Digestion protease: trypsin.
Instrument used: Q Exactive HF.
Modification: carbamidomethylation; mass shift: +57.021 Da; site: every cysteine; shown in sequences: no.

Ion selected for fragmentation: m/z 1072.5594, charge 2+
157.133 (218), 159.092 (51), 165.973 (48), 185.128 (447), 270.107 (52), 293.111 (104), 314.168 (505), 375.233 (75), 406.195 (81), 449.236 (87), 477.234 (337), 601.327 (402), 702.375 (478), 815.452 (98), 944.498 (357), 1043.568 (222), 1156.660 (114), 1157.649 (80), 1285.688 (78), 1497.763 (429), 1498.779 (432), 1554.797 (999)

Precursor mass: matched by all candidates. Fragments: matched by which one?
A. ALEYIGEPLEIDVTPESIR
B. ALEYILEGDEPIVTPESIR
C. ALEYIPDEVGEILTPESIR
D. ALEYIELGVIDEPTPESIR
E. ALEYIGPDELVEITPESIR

Best fit: E
b and y ions with a match: 8 for A, 7 for B, 8 for C, 7 for D and 13 for E.

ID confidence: confident
What each peak is: y3 at 375.233 | y5 at 601.327 | y6 at 702.375 | y7 at 815.452 | y8 at 944.498 | y9 at 1043.568 | y10 at 1156.660 | y11 at 1285.688 | y13 at 1497.763 | y14 at 1554.797 | b2 at 185.128 | b3 at 314.168 | b4 at 477.234 | a2 at 157.133 | a4 at 449.236 | int GPD at 270.107 | int EY at 293.111 | int LEY at 406.195 | y13 M+1 at 1498.779